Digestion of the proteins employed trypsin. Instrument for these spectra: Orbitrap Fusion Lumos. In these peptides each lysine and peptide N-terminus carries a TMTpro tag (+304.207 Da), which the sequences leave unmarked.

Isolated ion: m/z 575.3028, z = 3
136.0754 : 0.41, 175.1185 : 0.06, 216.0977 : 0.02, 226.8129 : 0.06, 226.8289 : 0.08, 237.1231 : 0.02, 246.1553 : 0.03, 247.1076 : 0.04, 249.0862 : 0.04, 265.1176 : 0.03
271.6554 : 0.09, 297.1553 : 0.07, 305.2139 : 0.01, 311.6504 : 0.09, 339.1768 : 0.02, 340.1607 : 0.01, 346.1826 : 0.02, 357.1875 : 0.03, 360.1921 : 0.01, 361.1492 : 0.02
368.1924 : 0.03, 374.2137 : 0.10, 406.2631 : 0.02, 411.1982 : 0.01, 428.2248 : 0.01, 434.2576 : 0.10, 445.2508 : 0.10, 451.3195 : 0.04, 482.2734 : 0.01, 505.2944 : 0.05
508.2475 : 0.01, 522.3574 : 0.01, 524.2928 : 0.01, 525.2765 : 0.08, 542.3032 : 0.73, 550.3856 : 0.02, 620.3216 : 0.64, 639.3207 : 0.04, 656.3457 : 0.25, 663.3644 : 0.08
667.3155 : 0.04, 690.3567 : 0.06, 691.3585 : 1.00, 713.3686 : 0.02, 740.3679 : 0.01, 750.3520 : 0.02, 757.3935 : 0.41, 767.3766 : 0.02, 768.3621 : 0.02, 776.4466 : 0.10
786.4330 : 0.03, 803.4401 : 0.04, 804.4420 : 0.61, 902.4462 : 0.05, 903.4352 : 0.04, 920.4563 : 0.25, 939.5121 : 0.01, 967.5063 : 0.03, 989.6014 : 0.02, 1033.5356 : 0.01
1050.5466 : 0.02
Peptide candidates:
1. EADALYTNPAQAR [0.99]
Monoisotopic mass: 1722.8862 Da | Precursor mass error: +0.2 ppm | Explained intensity: 89% | Bond coverage: 12 of 12 | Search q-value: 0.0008 | Neutral mass: 1722.887 Da | Peptide ends: one end was not made by the enzyme
Annotated peaks: 136.0754 (Imm-Y) | 175.1185 (y1) | 216.0977 (int. TN) | 237.1231 (int. YT-CO) | 246.1553 (y2) | 247.1076 (int. YT-H2O) | 265.1176 (int. YT) | 271.6554 (y5 2+) | 297.1553 (int. PAQ) | 305.2139 (tag ion) | 357.1875 (y3-NH3) | 368.1924 (int. PAQA) | 374.2137 (y3) | 406.2631 (a1) | 411.1982 (int. NPAQ) | 428.2248 (y4-NH3) | 434.2576 (b1) | 445.2508 (y4) | 505.2944 (b2) | 525.2765 (y5-NH3) | 542.3032 (y5) | 620.3216 (b3) | 639.3207 (y6-NH3) | 656.3457 (y6) | 663.3644 (a4) | 691.3585 (b4) | 740.3679 (y7-NH3) | 757.3935 (y7) | 776.4466 (a5) | 786.4330 (b5-H2O) | 804.4420 (b5) | 902.4462 (y8-H2O) | 903.4352 (y8-NH3) | 920.4563 (y8) | 939.5121 (a6) | 967.5063 (b6) | 1033.5356 (y9) | 1050.5466 (b7-H2O)